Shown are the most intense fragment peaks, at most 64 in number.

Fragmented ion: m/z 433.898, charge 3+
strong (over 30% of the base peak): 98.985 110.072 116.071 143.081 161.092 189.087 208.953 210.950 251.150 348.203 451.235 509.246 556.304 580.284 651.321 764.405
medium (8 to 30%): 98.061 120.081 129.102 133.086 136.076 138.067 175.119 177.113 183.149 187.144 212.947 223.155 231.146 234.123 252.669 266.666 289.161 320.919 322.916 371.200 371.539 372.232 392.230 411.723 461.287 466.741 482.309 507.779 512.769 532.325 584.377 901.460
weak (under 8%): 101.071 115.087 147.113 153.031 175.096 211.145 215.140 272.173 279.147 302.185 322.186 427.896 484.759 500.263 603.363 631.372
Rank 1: STPLHLAAGYNR
Assignment confidence: confident
Next best: -
Modified residues: none | Theoretical neutral mass: 1298.6731 Da | Explained intensity: 58%
Explained peaks: 110.07 is Imm-H | 115.09 is int. AA-CO | 136.08 is Imm-Y | 143.08 is int. AA | 161.09 is a2 | 175.12 is y1 | 183.15 is int. PL-CO | 189.09 is b2 | 211.15 is int. PL | 223.16 is int. LH-CO | 251.15 is int. LH | 289.16 is y2 | 322.19 is int. HLA | 348.20 is int. PLH | 427.90 is precursor-H2O+++ | 451.24 is y8++ | 461.29 is int. PLHL | 507.78 is y9++ | 509.25 is y4 | 532.33 is int. PLHLA | 556.30 is y10++ | 580.28 is y5 | 603.36 is int. PLHLAA | 651.32 is y6 | 764.41 is y7 | 901.46 is y8

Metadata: The sample analysed here came from Homo sapiens. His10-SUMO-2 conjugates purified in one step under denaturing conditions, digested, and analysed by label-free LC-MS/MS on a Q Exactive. Recorded for this sample: strain: U2OS; extract: His10-SUMO-2 conjugate purification (denaturing). Digestion was done with trypsin. Dissociation method: HCD.